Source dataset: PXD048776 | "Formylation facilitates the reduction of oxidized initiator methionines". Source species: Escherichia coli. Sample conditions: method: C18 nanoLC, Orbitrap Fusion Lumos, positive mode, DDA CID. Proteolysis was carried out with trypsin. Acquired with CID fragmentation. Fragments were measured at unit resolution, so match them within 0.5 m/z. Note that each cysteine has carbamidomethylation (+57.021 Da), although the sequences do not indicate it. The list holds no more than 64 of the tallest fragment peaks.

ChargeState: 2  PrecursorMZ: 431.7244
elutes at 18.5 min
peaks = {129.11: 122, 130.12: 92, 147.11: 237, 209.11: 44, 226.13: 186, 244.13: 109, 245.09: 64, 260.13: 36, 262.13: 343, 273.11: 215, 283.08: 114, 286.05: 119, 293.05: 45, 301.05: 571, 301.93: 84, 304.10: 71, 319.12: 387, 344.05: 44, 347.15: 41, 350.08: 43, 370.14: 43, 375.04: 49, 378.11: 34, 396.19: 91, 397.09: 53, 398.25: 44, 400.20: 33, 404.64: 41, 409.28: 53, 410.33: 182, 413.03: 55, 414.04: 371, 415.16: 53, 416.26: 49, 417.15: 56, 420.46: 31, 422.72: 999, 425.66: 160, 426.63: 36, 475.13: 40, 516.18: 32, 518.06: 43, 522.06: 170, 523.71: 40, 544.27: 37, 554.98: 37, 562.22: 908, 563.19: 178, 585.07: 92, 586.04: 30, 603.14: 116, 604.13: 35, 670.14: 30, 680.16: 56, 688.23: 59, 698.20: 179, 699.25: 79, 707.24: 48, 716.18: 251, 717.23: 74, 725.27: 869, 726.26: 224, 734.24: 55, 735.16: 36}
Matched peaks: {"y1": 147.11, "y2": 260.13, "y3": 347.15, "y4": 475.13, "y5": 562.22, "y6": 725.27, "b2": 301.05, "b4": 516.18, "b5": 603.14, "b6": 716.18, "y5-H2O": 544.27, "y6-H2O": 707.24, "b2-H2O": 283.08, "b3-H2O": 370.14, "b5-H2O": 585.07, "b6-H2O": 698.20, "a2": 273.11, "a6": 688.23, "p-H2O²⁺": 422.72, "y5 M+1": 563.19, "b5 M+1": 604.13, "b6 M+1": 717.23, "y6 M+1": 726.26}
Candidate: HYSQSLK
Confidence: firm
Modified residues: none | Elemental formula: C38H59N11O12 | Monoisotopic mass: 861.4345 Da | Mass error: -0.3 ppm | Matched intensity: 59% | Bonds covered: 6 of 6 | Protein: S-formylglutathione hydrolase FrmB (frmB, P51025) | Residues the ladder does not order: none